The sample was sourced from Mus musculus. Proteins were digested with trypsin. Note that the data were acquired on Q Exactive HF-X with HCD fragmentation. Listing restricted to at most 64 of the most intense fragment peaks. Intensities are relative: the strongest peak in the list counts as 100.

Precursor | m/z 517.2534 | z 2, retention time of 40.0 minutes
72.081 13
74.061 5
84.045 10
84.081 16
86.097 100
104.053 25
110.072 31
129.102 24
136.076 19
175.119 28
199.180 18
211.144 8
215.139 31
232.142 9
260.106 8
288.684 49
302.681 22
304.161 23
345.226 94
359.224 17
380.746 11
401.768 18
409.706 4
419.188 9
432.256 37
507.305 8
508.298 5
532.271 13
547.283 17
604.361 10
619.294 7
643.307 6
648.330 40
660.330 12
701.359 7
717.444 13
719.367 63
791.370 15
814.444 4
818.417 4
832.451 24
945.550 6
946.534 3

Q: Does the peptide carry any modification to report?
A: Modifications to report: none.

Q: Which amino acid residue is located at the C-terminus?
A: Arginine, symbol R.

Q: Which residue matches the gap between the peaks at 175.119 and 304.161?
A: With a residue mass of 129.043, glutamate (E) matches the gap of 129.042.

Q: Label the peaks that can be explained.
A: 175.119 y1; 304.161 y2; 419.188 y3; 532.271 y4; 660.330 y5; 791.370 y6; 643.307 y5-NH3; 215.139 a2; 84.045 immonium E-H2O; 86.097 immonium L/I; 104.053 immonium M

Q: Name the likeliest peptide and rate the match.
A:
#1 EIMQIDER [confident]
Further peaks fit a co-eluting peptide: HGKAPILIATDVASR/3 at m/z 516.97, with 432.256 y4; 547.283 y5; 648.330 y6; 717.444 b7; 719.367 y7; 832.451 y8